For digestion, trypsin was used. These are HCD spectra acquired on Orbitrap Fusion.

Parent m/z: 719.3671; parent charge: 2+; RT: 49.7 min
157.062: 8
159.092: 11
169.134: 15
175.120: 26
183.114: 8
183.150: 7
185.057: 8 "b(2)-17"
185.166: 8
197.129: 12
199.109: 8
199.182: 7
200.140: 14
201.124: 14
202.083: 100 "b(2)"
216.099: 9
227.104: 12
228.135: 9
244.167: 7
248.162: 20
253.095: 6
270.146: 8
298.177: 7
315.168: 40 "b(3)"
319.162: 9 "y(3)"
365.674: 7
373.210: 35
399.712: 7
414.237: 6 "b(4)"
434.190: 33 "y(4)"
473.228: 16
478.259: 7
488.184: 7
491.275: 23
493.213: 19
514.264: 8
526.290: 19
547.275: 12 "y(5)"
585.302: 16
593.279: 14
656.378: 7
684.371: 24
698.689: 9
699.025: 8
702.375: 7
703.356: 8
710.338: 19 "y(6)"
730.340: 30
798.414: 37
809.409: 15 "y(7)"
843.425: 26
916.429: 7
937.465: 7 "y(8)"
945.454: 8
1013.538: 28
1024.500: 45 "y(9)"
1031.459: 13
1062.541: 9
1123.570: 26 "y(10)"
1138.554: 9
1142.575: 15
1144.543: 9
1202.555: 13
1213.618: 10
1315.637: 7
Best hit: SNIVSQVYLN[+0.9840]GDK 0.99
Modifications: deamidation on N10; Elemental formula: C62H100N16O23; Error: +3.4 ppm; Cleavages seen: 9 of 12; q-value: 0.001; Neutral mass: 1436.720 Da